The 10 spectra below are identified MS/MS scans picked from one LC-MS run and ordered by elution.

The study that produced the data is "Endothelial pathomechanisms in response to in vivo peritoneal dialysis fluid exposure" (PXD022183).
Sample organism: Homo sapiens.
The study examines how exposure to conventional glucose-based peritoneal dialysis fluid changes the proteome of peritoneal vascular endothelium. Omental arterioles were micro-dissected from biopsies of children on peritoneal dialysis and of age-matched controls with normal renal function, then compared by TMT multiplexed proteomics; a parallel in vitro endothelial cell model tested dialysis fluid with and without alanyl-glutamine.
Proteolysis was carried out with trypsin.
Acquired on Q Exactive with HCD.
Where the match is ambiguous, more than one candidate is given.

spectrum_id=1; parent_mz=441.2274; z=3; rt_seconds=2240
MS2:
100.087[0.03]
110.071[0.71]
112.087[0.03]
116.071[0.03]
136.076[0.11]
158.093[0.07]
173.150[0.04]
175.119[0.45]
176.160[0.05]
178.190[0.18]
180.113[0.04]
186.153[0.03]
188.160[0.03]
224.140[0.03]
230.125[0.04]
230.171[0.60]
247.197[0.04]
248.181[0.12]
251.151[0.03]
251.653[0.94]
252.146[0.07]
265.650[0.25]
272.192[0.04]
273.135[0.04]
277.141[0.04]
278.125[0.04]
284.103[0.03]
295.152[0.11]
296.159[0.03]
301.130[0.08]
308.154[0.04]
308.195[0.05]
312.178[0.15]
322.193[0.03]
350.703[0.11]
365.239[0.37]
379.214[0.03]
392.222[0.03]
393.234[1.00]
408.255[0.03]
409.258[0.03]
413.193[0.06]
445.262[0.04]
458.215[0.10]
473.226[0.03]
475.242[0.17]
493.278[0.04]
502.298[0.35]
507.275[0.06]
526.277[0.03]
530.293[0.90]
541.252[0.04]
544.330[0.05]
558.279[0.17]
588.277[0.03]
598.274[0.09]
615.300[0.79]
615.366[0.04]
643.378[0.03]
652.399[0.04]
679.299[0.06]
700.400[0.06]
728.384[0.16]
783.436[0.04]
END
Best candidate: [+229.1629]-YHLGM[+15.9949]YHR
Probability: 99%
Modifications: a TMT 6/10/11-plex tag on the N-terminus and oxidation on M5
Bond coverage: 7 of 7
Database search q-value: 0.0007
Ions assigned: H immonium (110.07); R-NH3 immonium (112.09); Y immonium (136.08); y1-NH3 (158.09); y1 (175.12); intact tag (230.17); int(HL) (251.15); b2^2+ (265.65); int(YH-CO) (273.14); y2-NH3 (295.15); int(YH) (301.13); y2 (312.18); b3^2+ (322.19); b4^2+ (350.70); a1 (365.24); b1 (393.23); y3-NH3 (458.22); y3 (475.24); a2 (502.30); b2 (530.29); y4-CH4SO (558.28); y5-CH4SO (615.30); b3 (643.38); y5 (679.30); b4 (700.40); y6-CH4SO (728.38); b5-CH4SO (783.44)

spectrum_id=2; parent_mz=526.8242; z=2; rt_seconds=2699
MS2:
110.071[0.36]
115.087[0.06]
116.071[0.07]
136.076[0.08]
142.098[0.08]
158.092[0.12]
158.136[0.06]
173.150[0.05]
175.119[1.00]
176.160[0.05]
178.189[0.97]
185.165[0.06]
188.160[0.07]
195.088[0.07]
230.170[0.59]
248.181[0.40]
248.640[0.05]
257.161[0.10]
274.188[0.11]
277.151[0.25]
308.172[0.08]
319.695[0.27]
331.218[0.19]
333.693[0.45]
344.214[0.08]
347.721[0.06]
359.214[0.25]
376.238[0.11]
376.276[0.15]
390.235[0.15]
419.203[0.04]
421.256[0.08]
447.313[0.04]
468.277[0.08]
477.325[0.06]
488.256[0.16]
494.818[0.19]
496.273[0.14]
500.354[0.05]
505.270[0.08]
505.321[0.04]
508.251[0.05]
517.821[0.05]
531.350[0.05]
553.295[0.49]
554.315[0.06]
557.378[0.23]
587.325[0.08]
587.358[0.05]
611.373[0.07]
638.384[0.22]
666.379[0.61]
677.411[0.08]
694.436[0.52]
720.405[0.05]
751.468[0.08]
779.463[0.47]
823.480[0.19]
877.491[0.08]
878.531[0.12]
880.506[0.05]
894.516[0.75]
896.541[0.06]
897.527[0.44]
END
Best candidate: [+229.1629]-EHGLLVR
Probability: 95%
Modifications: a TMT 6/10/11-plex tag on the N-terminus
Bond coverage: 6 of 6
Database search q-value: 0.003
Ions assigned: H immonium (110.07); y1-NH3 (158.09); y1 (175.12); int(HG) (195.09); intact tag (230.17); y2-NH3 (257.16); y2 (274.19); int(HGL) (308.17); a1 (331.22); b4^2+ (333.69); y6^2+ (347.72); b1 (359.21); b5^2+ (390.24); int(HGLL) (421.26); a2 (468.28); b2 (496.27); y4 (500.35); prec-H2O^2+ (517.82); b3 (553.30); y5 (557.38); a4 (638.38); b4 (666.38); y6-NH3 (677.41); y6 (694.44); a5 (751.47); b5 (779.46); b6 (878.53)

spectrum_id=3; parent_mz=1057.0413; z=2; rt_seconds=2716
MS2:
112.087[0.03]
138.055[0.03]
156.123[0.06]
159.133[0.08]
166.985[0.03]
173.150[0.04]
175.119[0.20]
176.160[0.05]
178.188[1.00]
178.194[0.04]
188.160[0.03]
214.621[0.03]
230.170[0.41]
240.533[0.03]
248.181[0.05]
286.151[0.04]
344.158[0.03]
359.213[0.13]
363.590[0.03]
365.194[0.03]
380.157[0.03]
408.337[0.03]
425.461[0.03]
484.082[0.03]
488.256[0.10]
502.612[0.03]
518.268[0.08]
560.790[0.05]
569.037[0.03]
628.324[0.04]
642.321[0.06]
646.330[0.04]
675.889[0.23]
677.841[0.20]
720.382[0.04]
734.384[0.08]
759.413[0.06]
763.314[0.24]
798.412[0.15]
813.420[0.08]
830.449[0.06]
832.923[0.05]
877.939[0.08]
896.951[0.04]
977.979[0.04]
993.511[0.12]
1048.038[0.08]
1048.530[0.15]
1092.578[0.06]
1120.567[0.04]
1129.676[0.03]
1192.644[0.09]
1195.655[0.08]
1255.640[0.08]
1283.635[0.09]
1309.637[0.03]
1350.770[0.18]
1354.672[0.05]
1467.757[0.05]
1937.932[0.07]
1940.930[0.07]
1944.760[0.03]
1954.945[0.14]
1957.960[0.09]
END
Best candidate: [+229.1629]-EEC[+57.0215]DK[+229.1629]YALQSQQR
Probability: 99%
Modifications: a TMT 6/10/11-plex tag on the N-terminus, carbamidomethylation on C3 and a TMT 6/10/11-plex tag on K5
Bond coverage: 9 of 12
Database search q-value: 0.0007
Ions assigned: R-NH3 immonium (112.09); y1 (175.12); intact tag (230.17); y2-NH3 (286.15); int(QSQ) (344.16); b1 (359.21); b2 (488.26); y4 (518.27); b6^2+ (642.32); y5 (646.33); y9^2+ (675.89); b7^2+ (677.84); b8^2+ (734.38); y6 (759.41); b4 (763.31); b9^2+ (798.41); y11^2+ (813.42); y7 (830.45); b10-H2O^2+ (832.92); y12^2+ (877.94); b11-H2O^2+ (896.95); y8 (993.51); prec-H2O^2+ (1048.04); prec-NH3^2+ (1048.53); a5 (1092.58); b5 (1120.57); a6 (1255.64); b6 (1283.64); y9 (1350.77); b7 (1354.67); b8 (1467.76)

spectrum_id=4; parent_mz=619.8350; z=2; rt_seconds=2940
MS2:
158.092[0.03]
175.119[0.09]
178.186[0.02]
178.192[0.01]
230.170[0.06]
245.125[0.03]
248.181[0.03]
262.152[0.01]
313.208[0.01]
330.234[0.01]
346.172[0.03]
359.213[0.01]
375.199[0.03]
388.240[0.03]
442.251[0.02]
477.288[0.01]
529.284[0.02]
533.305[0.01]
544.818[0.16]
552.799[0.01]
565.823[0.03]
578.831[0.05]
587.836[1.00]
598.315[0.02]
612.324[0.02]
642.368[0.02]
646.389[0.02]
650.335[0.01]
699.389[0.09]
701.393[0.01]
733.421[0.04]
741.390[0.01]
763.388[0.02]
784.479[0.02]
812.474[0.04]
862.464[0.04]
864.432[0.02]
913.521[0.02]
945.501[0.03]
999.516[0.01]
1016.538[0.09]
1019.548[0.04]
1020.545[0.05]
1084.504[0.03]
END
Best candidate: [+229.1629]-M[+15.9949]ESLGITSR
Probability: 90%
Modifications: a TMT 6/10/11-plex tag on the N-terminus and oxidation on M1
Bond coverage: 7 of 8
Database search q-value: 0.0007
Ions assigned: y1-NH3 (158.09); y1 (175.12); intact tag (230.17); y2-NH3 (245.13); y2 (262.15); y3-NH3 (346.17); b2-CH4SO (442.25); b3-CH4SO (529.28); y5 (533.31); prec-CH4SO^2+ (587.84); b4-CH4SO (642.37); y6 (646.39); b5-CH4SO (699.39); y7 (733.42); b5 (763.39); b6-CH4SO (812.47); y8 (862.46); b7-CH4SO (913.52)

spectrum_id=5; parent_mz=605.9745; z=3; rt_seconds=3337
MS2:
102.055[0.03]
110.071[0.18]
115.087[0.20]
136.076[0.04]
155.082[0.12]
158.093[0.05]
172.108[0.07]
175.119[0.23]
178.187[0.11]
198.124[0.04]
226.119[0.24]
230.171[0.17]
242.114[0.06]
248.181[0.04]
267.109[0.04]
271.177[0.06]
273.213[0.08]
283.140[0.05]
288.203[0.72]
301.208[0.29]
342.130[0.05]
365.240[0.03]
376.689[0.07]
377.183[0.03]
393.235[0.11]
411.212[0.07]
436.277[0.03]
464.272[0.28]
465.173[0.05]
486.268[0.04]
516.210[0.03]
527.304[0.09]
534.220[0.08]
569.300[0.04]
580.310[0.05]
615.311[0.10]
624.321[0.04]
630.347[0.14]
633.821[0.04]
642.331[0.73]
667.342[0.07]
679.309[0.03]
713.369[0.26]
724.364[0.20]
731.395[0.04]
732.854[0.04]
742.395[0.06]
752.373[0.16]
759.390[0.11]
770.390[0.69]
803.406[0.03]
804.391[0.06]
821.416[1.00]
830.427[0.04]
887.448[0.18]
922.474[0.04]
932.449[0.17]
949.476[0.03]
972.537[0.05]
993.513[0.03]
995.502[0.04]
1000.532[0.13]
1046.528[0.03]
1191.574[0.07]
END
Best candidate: [+229.1629]-APEDAGPQPGSYEIR
Probability: 99%
Modifications: a TMT 6/10/11-plex tag on the N-terminus
Bond coverage: 12 of 14
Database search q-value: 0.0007
Ions assigned: E immonium (102.06); Y immonium (136.08); int(GP) (155.08); y1-NH3 (158.09); y1 (175.12); int(PQ-CO) (198.12); int(PQ) (226.12); intact tag (230.17); int(PGS) (242.11); y2-NH3 (271.18); a1 (273.21); int(GPQ) (283.14); y2 (288.20); b1 (301.21); int(PED) (342.13); y7^2+ (411.21); b3 (527.30); int(PGSYE) (534.22); y4 (580.31); b4-H2O (624.32); b4 (642.33); y5 (667.34); b5 (713.37); y6 (724.36); a6 (742.40); b6-H2O (752.37); b6 (770.39); y7-H2O (803.41); y7-NH3 (804.39); y7 (821.42); y8-NH3 (932.45); y8 (949.48); b8 (995.50); y9 (1046.53)

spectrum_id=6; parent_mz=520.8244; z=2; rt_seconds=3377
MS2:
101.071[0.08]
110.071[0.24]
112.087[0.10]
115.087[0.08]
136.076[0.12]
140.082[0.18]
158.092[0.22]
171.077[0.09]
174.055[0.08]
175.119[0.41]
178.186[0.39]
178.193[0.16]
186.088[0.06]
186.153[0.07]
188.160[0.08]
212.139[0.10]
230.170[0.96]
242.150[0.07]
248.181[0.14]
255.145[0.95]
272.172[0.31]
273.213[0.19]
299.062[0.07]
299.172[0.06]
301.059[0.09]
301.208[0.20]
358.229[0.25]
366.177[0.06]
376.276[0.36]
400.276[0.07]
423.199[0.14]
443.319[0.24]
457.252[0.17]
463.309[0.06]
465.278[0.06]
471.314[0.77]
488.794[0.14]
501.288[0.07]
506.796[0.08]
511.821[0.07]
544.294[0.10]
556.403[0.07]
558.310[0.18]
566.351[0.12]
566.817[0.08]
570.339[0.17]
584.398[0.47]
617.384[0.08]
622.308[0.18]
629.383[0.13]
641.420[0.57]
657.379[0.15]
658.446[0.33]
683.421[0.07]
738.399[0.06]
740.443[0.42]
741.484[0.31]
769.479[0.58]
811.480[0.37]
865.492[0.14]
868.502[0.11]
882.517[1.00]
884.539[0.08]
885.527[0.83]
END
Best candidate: [+229.1629]-AGLLGQPR
Probability: 99%
Modifications: a TMT 6/10/11-plex tag on the N-terminus
Bond coverage: 7 of 7
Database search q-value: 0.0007
Ions assigned: Q immonium (101.07); R-NH3 immonium (112.09); y1-NH3 (158.09); y1 (175.12); int(GQ) (186.09); intact tag (230.17); y2-NH3 (255.15); y2 (272.17); a1 (273.21); int(LGQ) (299.17); b1 (301.21); b2 (358.23); a3 (443.32); y4 (457.25); b3 (471.31); prec-H2O^2+ (511.82); a4 (556.40); y5 (570.34); b4 (584.40); b5 (641.42); y6 (683.42); y7 (740.44); a6 (741.48); b6 (769.48)

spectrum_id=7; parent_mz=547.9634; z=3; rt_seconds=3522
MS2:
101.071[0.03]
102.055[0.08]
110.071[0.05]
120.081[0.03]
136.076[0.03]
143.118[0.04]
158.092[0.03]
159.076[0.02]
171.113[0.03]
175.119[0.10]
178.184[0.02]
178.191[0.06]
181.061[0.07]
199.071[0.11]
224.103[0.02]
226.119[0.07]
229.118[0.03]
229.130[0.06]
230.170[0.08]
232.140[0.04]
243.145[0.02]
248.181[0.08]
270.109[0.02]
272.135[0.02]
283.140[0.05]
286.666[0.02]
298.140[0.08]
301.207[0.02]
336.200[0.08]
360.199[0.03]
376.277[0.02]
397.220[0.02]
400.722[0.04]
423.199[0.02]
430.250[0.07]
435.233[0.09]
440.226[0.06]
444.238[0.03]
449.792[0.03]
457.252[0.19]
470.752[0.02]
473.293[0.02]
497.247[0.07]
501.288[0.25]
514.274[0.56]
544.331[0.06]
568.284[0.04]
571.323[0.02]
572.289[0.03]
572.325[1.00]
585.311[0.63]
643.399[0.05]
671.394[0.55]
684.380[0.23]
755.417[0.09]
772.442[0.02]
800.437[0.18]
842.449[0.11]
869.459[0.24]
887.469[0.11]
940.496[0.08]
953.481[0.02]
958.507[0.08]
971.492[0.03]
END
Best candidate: [+229.1629]-AEAAVESAVAGPQGR
Probability: 99%
Modifications: a TMT 6/10/11-plex tag on the N-terminus
Bond coverage: 14 of 14
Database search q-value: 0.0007
Ions assigned: Q immonium (101.07); E immonium (102.06); int(AV-CO) (143.12); y1-NH3 (158.09); int(SA) (159.08); int(AV) (171.11); y1 (175.12); int(PQ) (226.12); int(VE) (229.12); y4^2+ (229.13); intact tag (230.17); y2 (232.14); int(GPQ) (283.14); b1 (301.21); y3 (360.20); b2 (430.25); y4-NH3 (440.23); y4 (457.25); a3 (473.29); y5-NH3 (497.25); b3 (501.29); y5 (514.27); a4 (544.33); y6-NH3 (568.28); b4 (572.33); y6 (585.31); a5 (643.40); b5 (671.39); y7 (684.38); y8 (755.42); a6 (772.44); b6 (800.44); y9 (842.45); b7-H2O (869.46); b7 (887.47); b8-H2O (940.50); y10-H2O (953.48); b8 (958.51); y10 (971.49)

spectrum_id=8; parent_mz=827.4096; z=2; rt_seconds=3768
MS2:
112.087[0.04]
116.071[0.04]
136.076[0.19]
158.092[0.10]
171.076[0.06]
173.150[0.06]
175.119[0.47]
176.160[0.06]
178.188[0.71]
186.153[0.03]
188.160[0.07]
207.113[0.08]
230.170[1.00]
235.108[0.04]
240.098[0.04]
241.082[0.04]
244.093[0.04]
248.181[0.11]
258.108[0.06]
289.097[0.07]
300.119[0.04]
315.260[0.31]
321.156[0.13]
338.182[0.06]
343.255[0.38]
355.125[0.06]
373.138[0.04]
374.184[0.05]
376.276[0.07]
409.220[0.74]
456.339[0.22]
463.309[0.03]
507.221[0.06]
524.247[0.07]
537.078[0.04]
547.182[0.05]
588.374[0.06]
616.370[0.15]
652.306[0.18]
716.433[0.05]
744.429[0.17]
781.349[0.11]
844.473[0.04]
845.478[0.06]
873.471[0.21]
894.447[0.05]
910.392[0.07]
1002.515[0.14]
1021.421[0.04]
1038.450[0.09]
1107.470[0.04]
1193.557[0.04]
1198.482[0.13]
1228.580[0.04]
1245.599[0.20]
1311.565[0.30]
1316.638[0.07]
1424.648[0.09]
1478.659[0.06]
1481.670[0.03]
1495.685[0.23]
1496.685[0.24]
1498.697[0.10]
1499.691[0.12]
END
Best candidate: [+229.1629]-ILC[+57.0215]QEEQDAYR
Probability: 99%
Modifications: a TMT 6/10/11-plex tag on the N-terminus and carbamidomethylation on C3
Bond coverage: 10 of 10
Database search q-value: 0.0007
Ions assigned: R-NH3 immonium (112.09); Y immonium (136.08); y1-NH3 (158.09); y1 (175.12); int(AY-CO) (207.11); intact tag (230.17); int(AY) (235.11); int(QE-H2O) (240.10); int(QD) (244.09); int(QE) (258.11); int(C[+57.0215]Q) (289.10); a1 (315.26); y2-NH3 (321.16); y2 (338.18); b1 (343.26); int(EQD-H2O) (355.13); int(EQD) (373.14); y3 (409.22); b2 (456.34); y4-NH3 (507.22); y4 (524.25); int(C[+57.0215]QEE) (547.18); a3 (588.37); b3 (616.37); y5 (652.31); a4 (716.43); b4 (744.43); y6 (781.35); a5 (845.48); b5 (873.47); y7 (910.39); b6 (1002.52); y8-NH3 (1021.42); y8 (1038.45); y9 (1198.48); b8-NH3 (1228.58); b8 (1245.60); y10 (1311.57); b9 (1316.64)

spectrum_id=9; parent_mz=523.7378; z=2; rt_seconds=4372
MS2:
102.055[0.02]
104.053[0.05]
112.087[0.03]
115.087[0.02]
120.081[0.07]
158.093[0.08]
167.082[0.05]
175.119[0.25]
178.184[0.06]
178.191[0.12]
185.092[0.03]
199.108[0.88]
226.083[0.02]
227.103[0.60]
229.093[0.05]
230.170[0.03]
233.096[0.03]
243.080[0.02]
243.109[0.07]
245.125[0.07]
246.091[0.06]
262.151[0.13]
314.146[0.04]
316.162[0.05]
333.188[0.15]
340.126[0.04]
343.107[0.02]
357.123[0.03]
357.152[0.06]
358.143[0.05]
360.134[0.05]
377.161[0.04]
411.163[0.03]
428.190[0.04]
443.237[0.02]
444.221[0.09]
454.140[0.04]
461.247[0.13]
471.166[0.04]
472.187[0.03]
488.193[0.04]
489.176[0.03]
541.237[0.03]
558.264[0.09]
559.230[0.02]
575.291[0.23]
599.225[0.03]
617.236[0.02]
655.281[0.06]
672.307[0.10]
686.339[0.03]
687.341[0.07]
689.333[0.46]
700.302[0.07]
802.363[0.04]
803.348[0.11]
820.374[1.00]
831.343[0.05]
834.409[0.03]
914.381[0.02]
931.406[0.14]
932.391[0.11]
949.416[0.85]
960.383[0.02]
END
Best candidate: [+42.0106]-M[+15.9949]QGPAGNASR
Probability: 90%
Modifications: acetylation on the N-terminus and oxidation on M1
Bond coverage: 4 of 9
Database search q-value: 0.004
Ions assigned: M immonium (104.05); R-NH3 immonium (112.09); y1-NH3 (158.09); y1 (175.12); y2-NH3 (245.13); y2 (262.15); y3-NH3 (316.16); y3 (333.19); b3-H2O (357.12); b4 (472.19); y6-NH3 (558.26); y6 (575.29)

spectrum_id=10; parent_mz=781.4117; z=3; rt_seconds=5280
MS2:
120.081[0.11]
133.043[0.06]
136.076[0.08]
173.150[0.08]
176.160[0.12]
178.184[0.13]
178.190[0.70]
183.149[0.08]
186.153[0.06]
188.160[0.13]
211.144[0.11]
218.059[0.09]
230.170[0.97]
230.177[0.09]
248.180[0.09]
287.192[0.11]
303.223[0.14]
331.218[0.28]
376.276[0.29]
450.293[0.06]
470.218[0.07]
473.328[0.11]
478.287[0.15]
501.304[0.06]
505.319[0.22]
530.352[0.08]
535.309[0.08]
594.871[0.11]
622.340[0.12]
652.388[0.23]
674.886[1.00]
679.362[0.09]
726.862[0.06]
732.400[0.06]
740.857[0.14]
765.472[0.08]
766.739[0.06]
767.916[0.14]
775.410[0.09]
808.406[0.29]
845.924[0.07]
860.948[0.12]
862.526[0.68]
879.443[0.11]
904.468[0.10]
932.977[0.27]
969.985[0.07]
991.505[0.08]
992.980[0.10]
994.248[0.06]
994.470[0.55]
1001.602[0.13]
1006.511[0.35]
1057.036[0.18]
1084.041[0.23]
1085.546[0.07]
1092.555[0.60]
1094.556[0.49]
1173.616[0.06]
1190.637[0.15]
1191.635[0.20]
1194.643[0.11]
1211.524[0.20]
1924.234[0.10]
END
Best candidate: [+229.1629]-TFGSGEADC[+57.0215]GLRPLFEK[+229.1629]
Probability: 99%
Modifications: a TMT 6/10/11-plex tag on the N-terminus, carbamidomethylation on C9 and a TMT 6/10/11-plex tag on K17
Bond coverage: 15 of 16
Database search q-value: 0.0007
Ions assigned: F immonium (120.08); C(cam) immonium (133.04); int(PL-CO) (183.15); int(PL) (211.14); int(C[+57.0215]G) (218.06); intact tag (230.17); a1 (303.22); b1 (331.22); y1 (376.28); a2 (450.29); b2 (478.29); y6-NH3^2+ (501.30); y2 (505.32); b3 (535.31); y8^2+ (594.87); b4 (622.34); y3 (652.39); y9^2+ (674.89); b5 (679.36); y10^2+ (732.40); b12^2+ (740.86); y4 (765.47); y11^2+ (767.92); prec-H2O^3+ (775.41); b6 (808.41); b14^2+ (845.92); y13^2+ (860.95); y5 (862.53); b7 (879.44); y14^2+ (904.47); y15^2+ (932.98); b8 (994.47); y6-NH3 (1001.60); y16^2+ (1006.51); b10 (1211.52)